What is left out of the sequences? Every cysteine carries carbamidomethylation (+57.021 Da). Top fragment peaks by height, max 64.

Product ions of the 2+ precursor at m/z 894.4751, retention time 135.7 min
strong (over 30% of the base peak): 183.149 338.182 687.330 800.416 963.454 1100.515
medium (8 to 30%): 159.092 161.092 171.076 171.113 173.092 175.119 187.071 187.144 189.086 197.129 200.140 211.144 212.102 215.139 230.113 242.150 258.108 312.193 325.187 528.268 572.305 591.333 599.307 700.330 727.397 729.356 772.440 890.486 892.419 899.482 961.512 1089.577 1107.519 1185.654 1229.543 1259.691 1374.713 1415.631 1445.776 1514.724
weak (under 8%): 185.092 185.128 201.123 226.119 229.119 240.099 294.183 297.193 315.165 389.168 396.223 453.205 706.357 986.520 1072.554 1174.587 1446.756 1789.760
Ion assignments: 230.113 b3 | 212.102 b3-H2O | 961.512 y9 | 1259.691 y12 | 1185.654 y11-NH3 | 1374.713 y13 | 1445.776 y14 | 890.486 y8 | 1089.577 y10 | 325.187 b4-H2O | 591.333 y5 | 1072.554 y10-NH3 | 396.223 b5-H2O | 706.357 y6
Possible peptides:
#1 GATLADGLQAALDETLTK [almost certain]
Error: +2.5 ppm
Protein: Glycine--tRNA ligase beta subunit (glyS, Q1LR94)
Order taken from the database: G1-T3, G7-L8, A11-L12, E14-K18
Another precursor seems to contribute: KADGSLDLVSTSNAATPLTTDAKPLLTCDVWEHAYYIDYR, charge 5, m/z 895.04; its peaks: 175.119 y1 | 200.140 b2 | 315.165 b3 | 338.182 y2 | 453.205 y3 | 572.305 b6 | 687.330 b7 | 729.356 y5 | 800.416 b8 | 892.419 y6 | 899.482 b9 | 963.454 y7 | 986.520 b10 | 1100.515 y8 | 1174.587 b12 | 1415.631 y10 | 1789.760 y13

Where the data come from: Sampled organism(s): Cupriavidus metallidurans CH34. Experimental condition: medium: Tris-buffered mineral salt medium with sodium gluconate. Peptides were generated by digestion with trypsin. For these measurements the instrument was Orbitrap Exploris 480 and fragmentation was done by HCD.